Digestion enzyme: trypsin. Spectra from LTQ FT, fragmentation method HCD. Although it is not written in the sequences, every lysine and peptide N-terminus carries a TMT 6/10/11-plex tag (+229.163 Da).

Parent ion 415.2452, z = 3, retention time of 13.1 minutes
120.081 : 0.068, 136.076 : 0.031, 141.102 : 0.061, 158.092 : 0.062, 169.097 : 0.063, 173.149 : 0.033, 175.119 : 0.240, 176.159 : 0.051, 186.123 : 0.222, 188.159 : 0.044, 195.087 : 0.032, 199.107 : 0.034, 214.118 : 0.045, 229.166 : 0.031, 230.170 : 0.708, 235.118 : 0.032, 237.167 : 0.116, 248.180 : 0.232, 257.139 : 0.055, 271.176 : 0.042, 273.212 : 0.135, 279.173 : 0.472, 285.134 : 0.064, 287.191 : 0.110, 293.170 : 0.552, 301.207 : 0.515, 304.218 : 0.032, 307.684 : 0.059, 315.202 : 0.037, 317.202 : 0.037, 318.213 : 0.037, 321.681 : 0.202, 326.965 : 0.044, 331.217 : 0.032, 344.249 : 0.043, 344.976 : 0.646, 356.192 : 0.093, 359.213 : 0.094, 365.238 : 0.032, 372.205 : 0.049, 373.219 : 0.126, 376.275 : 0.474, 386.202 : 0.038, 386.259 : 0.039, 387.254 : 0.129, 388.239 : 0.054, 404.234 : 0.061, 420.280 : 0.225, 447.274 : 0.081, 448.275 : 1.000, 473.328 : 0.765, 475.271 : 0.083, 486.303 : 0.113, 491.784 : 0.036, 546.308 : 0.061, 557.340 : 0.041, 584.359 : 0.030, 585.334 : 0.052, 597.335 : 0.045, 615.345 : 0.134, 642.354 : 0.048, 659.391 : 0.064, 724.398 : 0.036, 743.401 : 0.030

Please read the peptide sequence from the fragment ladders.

Precursor neutral mass is 1242.714 Da (m/z 415.2452, charge state 3+).

Start at 19.018 (water plus a proton) and follow the y series from the C-terminus:
y1 376.275: +357.257 = K(+229.16)
y2 473.328: +97.053 = P
y? 659.391: +186.063 = a mass that would fit W, or A + D, or E + G
From: last y ion; to: whole peptide (MH+); difference: 584.33 = a stretch of undetermined residues

Take a proton (1.007) as the start and read the b series from the N-terminus:
b1 301.207: +300.200 = A with the terminal +229.16
b2 448.275: +147.068 = F
b3 585.334: +137.059 = H
b4 642.354: +57.020 = G
End of the b ladder to MH+ - H2O: 583.36 = a stretch of undetermined residues

Given the precursor mass, the b ion at 642.354 and the y ion at 473.328 break bonds that are 129.05 apart: E

Peptide match AFHGEPK; calc. mass 1242.713 Da.

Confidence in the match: near certain
Labelled peaks:
mz,ion
376.275,y1
473.328,y2
237.167,y2++
659.391,y4
301.207,b1
448.275,b2
585.334,b3
293.170,b3++
642.354,b4
321.681,b4++
386.202,b5++
584.359,y3-H2O
273.212,a1
420.280,a2
557.340,a3
195.087,int. HG
257.139,int. FH-CO
285.134,int. FH
120.081,imm(F)
230.170,whole tag